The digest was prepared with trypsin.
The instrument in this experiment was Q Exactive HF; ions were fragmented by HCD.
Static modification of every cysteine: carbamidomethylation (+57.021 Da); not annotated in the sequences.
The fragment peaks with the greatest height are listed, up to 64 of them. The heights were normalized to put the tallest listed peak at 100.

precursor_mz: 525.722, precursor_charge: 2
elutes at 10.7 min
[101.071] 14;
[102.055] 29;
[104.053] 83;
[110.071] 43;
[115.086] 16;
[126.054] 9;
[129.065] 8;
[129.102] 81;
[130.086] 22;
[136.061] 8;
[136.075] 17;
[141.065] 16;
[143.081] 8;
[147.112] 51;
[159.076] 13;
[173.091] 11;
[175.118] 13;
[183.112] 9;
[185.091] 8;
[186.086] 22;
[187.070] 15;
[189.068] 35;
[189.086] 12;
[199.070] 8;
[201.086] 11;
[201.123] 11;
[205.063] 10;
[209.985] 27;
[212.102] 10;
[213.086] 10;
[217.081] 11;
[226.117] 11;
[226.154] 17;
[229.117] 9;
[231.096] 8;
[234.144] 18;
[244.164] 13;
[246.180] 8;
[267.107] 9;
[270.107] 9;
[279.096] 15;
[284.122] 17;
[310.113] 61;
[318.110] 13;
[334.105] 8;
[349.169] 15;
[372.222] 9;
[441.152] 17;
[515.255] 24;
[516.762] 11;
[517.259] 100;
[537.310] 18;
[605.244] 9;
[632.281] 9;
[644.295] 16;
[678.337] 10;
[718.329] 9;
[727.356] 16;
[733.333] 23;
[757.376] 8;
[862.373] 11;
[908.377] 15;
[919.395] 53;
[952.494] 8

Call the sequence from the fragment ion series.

The precursor ion (m/z 525.722, charge 2+) has a neutral mass of 1049.429 Da.

y ions, from the C-terminus, starting at water plus a proton (19.018):
y1 147.112: +128.094 = K
y2 234.144: +87.032 = S
y3 349.169: +115.025 = D
y5 517.259: +168.090 = possibly A + P
y6 632.281: +115.022 = D
y7 733.333: +101.052 = T
y8 862.373: +129.040 = E
y9 919.395: +57.022 = G
Subtract the last y ion from the whole peptide (MH+): 131.04 = M

b series read N-terminus first; origin at a proton (1.007):
b2 189.068: +188.061 = possibly G + M, or S + T
b3 318.110: +129.042 = E

Reading, N- to C-terminus: MGETD[168.090]DSK (unresolved stretches are given as masses).

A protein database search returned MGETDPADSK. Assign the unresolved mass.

PA weighs 168.090, for the gap of 168.090.
Total: 1049.434 Da calculated, 1049.429 Da from the precursor.

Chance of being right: 99%
Assigned peaks: 147.11 (y1), 234.14 (y2), 349.17 (y3), 517.26 (y5), 632.28 (y6), 733.33 (y7), 862.37 (y8), 919.40 (y9), 189.07 (b2), 318.11 (b3), 129.10 (y1-H2O), 130.09 (y1-NH3), 284.12 (int(DPA)), 102.06 (immonium E), 104.05 (immonium M)